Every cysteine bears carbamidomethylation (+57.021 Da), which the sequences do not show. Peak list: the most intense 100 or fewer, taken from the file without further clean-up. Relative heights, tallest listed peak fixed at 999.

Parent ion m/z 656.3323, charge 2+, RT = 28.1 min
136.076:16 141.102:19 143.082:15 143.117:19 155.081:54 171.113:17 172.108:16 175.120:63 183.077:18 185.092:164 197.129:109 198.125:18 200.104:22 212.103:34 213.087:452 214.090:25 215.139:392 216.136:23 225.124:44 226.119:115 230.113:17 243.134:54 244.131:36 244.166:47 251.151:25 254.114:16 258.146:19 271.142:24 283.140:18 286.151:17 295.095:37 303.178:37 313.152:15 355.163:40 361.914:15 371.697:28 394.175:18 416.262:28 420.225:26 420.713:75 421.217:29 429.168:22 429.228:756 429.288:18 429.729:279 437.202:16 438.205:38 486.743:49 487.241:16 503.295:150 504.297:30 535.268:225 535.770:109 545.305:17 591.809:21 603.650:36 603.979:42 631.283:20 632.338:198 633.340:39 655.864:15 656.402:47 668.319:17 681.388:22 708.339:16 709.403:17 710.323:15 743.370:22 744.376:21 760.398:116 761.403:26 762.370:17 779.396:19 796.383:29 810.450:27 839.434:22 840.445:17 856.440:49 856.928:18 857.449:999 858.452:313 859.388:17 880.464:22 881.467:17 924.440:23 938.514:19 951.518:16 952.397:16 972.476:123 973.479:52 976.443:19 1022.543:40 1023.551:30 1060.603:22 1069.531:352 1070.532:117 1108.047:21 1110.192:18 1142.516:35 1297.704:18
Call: ELPDPQESIQR (99%)
PTMs: none
Elemental formula: C55H90N16O21
Calculated mass: 1310.6466 Da
Intensity explained: 79%
Bond coverage: 10 of 10
Protein match: Serotransferrin (TF, Q29443)
Residues: 156-166
Protein's organism: Bos taurus
Precursor neutral mass: 1310.650 Da
Order not fixed by the main ion series: none
Fragment assignments:
* 175.12 = y1
* 303.18 = y2
* 416.26 = y3
* 503.30 = y4
* 632.34 = y5
* 760.40 = y6
* 857.45 = y7
* 429.23 = y7++
* 972.48 = y8
* 486.74 = y8++
* 1069.53 = y9
* 535.27 = y9++
* 591.81 = y10++
* 243.13 = b2
* 286.15 = y2-NH3
* 743.37 = y6-NH3
* 371.70 = y6-H2O++
* 839.43 = y7-H2O
* 420.23 = y7-H2O++
* 420.71 = y7-NH3++
* 225.12 = b2-H2O
* 437.20 = b4-H2O
* 215.14 = a2
* 185.09 = int. PD-CO
* 198.13 = int. PQ-CO
* 213.09 = int. PD
* 226.12 = int. PQ
* 355.16 = int. PQE
* 214.09 = int. PD iso1
* 421.22 = y7-NH3++ iso1
* 429.73 = y7++ iso1
* 487.24 = y8++ iso1
* 504.30 = y4 iso1
* 535.77 = y9++ iso1
* 633.34 = y5 iso1
* 744.38 = y6-NH3 iso1
* 761.40 = y6 iso1
* 840.45 = y7-H2O iso1
* 858.45 = y7 iso1
* 973.48 = y8 iso1
* 1070.53 = y9 iso1

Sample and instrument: Derived from Mus musculus. Proteolysis: trypsin. Fragment spectra were generated by HCD and measured on Q Exactive.